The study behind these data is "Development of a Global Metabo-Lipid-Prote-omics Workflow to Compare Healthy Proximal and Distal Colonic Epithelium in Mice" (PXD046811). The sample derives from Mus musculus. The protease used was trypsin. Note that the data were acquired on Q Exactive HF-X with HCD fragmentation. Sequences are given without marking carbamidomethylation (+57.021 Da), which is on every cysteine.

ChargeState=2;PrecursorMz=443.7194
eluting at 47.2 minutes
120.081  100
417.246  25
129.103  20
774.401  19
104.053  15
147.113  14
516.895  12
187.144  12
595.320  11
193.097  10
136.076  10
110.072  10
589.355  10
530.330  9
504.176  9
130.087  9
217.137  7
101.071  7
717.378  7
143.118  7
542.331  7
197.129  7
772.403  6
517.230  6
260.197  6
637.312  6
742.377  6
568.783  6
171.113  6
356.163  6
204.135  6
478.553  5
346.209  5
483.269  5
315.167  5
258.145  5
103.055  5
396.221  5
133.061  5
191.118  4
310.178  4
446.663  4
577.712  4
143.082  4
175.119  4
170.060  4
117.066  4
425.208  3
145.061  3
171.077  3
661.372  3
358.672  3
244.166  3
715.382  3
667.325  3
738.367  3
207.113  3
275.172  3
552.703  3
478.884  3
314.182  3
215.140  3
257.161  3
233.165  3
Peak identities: 117.07 a2; 120.08 immonium F; 129.10 y1-H2O; 130.09 y1-NH3; 136.08 immonium Y; 145.06 b2; 147.11 y1; 310.18 y2; 742.38 y6
Best candidate: GSFGEVYK
Posterior probability: 95%
Could also be: none found
Modifications: none
Formula: C41H59N9O13
Intensity explained: 33%
Bonds covered: 3 of 7
Measured neutral mass: 885.424 Da